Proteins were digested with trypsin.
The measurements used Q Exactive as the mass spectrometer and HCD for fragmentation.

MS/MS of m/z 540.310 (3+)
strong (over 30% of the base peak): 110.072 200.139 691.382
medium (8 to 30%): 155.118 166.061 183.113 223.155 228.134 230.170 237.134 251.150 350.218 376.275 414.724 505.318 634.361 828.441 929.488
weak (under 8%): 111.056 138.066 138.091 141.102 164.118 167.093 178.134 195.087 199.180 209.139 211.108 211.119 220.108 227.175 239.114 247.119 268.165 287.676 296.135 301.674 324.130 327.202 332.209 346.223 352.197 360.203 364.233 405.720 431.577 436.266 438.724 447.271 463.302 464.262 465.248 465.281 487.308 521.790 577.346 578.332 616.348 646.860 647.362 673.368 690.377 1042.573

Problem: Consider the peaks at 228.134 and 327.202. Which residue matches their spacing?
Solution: The two peaks differ by 99.068; this matches valine (V), residue mass 99.068.

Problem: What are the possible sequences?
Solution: NLVHIITHGEEK(tmt)
Assignment confidence: 99%
Could also be: nothing close

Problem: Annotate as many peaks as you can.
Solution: 110.072: imm(H) | 167.093: HG-CO internal | 195.087: HG internal | 199.180: II-CO internal | 200.139: a2 | 209.139: VH-CO internal | 211.108: b2-NH3 | 211.119: TH-CO internal | 223.155: HI-CO internal | 227.175: II internal | 228.134: b2 | 230.170: tag ion | 237.134: VH internal | 239.114: TH internal | 251.150: HI internal | 296.135: THG internal | 324.130: HGE internal | 327.202: b3 | 350.218: LVH internal | 352.197: ITH internal | 364.233: HII internal | 376.275: y1 | 405.720: y5-H2O²⁺ | 414.724: y5²⁺ | 431.577: y9³⁺ | 436.266: a4 | 463.302: LVHI internal | 464.262: b4 | 465.248: y6²⁺ | 465.281: HIIT internal | 487.308: y2-H2O | 505.318: y2 | 521.790: y7²⁺ | 577.346: b5 | 578.332: y8²⁺ | 616.348: y3-H2O | 634.361: y3 | 646.860: y9²⁺ | 647.362: y9²⁺ M+1 | 673.368: y4-H2O | 691.382: y4 | 828.441: y5 | 929.488: y6 | 1042.573: y7